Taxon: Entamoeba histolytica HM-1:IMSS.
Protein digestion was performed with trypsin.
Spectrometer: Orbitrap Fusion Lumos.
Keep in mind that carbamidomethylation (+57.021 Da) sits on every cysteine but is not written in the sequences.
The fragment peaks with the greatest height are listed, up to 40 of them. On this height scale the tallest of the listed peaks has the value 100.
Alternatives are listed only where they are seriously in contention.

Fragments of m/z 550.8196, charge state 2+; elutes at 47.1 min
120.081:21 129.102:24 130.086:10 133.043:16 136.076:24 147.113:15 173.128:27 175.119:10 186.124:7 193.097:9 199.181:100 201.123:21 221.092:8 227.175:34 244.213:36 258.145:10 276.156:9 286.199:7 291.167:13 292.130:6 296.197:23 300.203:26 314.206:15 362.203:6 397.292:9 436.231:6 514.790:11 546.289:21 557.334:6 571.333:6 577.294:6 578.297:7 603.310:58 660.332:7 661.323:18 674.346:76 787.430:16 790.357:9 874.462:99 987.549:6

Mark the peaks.
mz,ion
147.113,y1 +K
291.167,y3 +SG
362.203,y4 +A
546.289,y6 +PS
603.310,y7 +G
674.346,y8 +A
787.430,y9 +I
874.462,y10 +S
987.549,y11 +I
227.175,b2 +LI
314.206,b3 +S
129.102,y1-H2O
130.086,y1-NH3
186.124,y2-H2O
296.197,b3-H2O
199.181,a2
173.128,int. IS-CO
201.123,int. IS

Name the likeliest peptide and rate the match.
LISIAGPSASGK, 99%